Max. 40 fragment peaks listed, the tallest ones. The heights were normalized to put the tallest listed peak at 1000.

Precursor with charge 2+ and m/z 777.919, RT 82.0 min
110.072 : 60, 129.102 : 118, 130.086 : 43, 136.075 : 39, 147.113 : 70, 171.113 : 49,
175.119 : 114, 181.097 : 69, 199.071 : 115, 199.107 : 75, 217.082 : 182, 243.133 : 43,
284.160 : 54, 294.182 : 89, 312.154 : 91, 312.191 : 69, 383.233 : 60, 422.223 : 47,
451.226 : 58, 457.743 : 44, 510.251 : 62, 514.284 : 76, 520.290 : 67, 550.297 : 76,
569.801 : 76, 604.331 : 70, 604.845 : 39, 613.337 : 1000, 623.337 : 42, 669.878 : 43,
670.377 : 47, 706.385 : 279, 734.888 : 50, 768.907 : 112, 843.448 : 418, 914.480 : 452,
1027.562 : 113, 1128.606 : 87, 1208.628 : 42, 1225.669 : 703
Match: ESIPTIAHGVVFER
Assignment confidence: near certain
Competing matches: n/a
Modifications: none; Calculated mass: 1553.8202 Da; Matched intensity: 88%; Bond coverage: 10 of 13; Protein match: Stage V sporulation protein AD (BATR1942_09985, A0ABM5LYG5); Taxon: Bacillus atrophaeus; Neutral mass: 1553.823 Da; Order not shown by the fragments: E1-S2, G9-V10, F12-E13
Assigned peaks:
Imm-H	110.07
internal-PT-CO	171.11
y1	175.12
internal-PT-H2O	181.10
b2-H2O	199.07
internal-PT	199.11
b2	217.08
internal-IPT-H2O	294.18
b3-H2O	312.15
internal-IPT	312.19
y7++	422.22
y3	451.23
y8++	457.74
b5-H2O	510.25
y9++	514.28
y4	550.30
y11-H2O++	604.33
y11++	613.34
b6-H2O	623.34
y12++	669.88
y12++ M+1	670.38
y6	706.39
parent-H2O++	768.91
y7	843.45
y8	914.48
y9	1027.56
y10	1128.61
y11-NH3	1208.63
y11	1225.67

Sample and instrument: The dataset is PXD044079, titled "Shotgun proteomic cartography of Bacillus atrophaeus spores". Organism of origin: Bacillus atrophaeus ATCC 9372. Experimental condition: strain: ATCC 9372; material: spores; extract: SDS-PAGE single band, trypsin digest. The proteins underwent trypsin digestion. Instrument = Q Exactive HF.